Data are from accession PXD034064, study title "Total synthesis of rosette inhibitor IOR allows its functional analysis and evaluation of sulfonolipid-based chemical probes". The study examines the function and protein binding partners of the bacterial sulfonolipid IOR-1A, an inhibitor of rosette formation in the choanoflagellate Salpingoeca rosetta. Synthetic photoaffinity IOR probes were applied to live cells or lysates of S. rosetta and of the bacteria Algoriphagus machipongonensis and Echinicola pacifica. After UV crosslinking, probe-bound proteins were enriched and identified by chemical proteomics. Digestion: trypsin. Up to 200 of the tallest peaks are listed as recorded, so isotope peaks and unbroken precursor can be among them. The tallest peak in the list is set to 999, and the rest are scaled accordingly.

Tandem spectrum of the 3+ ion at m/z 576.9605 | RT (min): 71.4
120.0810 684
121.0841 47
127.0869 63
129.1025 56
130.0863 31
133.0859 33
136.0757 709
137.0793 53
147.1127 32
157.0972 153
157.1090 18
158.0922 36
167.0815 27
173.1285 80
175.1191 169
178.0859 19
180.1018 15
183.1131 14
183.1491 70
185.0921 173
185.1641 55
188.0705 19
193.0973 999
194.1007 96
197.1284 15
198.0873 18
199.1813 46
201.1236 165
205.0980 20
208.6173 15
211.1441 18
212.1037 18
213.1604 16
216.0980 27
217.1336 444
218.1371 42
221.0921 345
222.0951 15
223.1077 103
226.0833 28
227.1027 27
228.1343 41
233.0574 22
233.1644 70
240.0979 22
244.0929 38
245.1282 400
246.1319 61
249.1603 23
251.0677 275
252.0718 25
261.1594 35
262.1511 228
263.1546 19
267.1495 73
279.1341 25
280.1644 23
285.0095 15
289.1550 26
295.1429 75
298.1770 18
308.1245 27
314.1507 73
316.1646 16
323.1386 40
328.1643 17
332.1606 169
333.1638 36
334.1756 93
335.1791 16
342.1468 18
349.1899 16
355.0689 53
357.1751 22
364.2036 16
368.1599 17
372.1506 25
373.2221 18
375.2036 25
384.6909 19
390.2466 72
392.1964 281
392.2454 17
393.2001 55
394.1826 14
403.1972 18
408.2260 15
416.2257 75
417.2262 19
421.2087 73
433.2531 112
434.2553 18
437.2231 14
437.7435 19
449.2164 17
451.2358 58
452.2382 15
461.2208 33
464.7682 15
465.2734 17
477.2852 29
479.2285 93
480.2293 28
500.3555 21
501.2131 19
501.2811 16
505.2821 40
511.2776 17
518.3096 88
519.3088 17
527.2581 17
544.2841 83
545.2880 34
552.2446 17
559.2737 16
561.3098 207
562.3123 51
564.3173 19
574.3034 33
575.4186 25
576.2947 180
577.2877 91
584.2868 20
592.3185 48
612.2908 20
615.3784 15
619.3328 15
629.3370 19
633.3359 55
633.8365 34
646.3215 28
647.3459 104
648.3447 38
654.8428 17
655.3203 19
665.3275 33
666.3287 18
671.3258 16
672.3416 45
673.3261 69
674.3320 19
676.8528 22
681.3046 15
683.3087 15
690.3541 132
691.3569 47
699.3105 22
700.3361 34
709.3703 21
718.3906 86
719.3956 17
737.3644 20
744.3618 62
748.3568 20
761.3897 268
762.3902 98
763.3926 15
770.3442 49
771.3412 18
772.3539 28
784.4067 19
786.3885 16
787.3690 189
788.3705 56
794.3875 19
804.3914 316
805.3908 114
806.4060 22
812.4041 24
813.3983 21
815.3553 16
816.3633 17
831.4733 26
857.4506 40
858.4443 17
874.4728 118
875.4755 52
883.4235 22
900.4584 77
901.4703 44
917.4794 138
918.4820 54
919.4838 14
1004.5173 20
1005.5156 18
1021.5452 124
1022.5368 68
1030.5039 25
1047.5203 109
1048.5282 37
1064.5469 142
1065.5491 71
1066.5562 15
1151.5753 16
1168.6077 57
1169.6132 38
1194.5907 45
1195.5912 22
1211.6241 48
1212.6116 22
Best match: GYISPFFINEQK(+43.01)SR 90%
Mods: carbamylation on K12; Chemical formula: C79H117N21O23; Error: -2.0 ppm; Explained intensity: 64%; Protein match: Heat shock protein 60 (PTSG_09311, F2UM96); Organism: Salpingoeca rosetta; Measured neutral mass: 1727.860 Da; Residues the ladder does not order: G1-Y2
Fragment matches:
y1	175.12
y2	262.15
y3	433.25
y4	561.31
y5	690.35
y6	804.39
y7	917.48
y8	1064.55
y9	1211.62
y10^2+	654.84
b2	221.09
b3	334.18
b4	421.21
b6	665.33
b7	812.40
y1-H2O	157.11
y1-NH3	158.09
y2-NH3	245.13
y3-NH3	416.23
y3-NH3^2+	208.62
y4-NH3	544.28
y5-H2O	672.34
y5-NH3	673.33
y6-H2O	786.39
y6-NH3	787.37
y6-NH3^2+	394.18
y7-NH3	900.46
y8-NH3	1047.52
y9-NH3	1194.59
y10-NH3^2+	646.32
b3-H2O	316.16
b4-H2O	403.20
b7-H2O	794.39
a2	193.10
a7	784.41
int SP-CO	157.10
int SP-H2O	167.08
int IS-CO	173.13
int IS-H2O	183.11
int SP	185.09
int IS	201.12
int NE-CO	216.10
int NE-H2O	226.08
int IN	228.13
int FI-CO	233.16
int NE	244.09
int FI	261.16
int FF-CO	267.15
int ISP-H2O	280.16
int FF	295.14
int ISP	298.18
int SPF-H2O	314.15
int SPF	332.16
int INE	357.18
int NEQ	372.15
int FIN	375.20
int PFF	392.20
int FFI	408.23
int SPFF	479.23
int PFFI	505.28
imm. F	120.08
imm. Y	136.08
imm. F isotope	121.08
imm. Y isotope	137.08
a2 isotope	194.10
b2 isotope	222.10
y2-NH3 isotope	246.13
y2 isotope	263.15
int SPF isotope	333.16
b3 isotope	335.18
int PFF isotope	393.20
y3-NH3 isotope	417.23
y3 isotope	434.26
int SPFF isotope	480.23
y4-NH3 isotope	545.29
y4 isotope	562.31
b6 isotope	666.33
y5-NH3 isotope	674.33
y5 isotope	691.36
y6-NH3 isotope	788.37
y6 isotope	805.39
y7 isotope	918.48
y7 2nd isotope	919.48
y8-NH3 isotope	1048.53
y8 isotope	1065.55
y8 2nd isotope	1066.56
y9-NH3 isotope	1195.59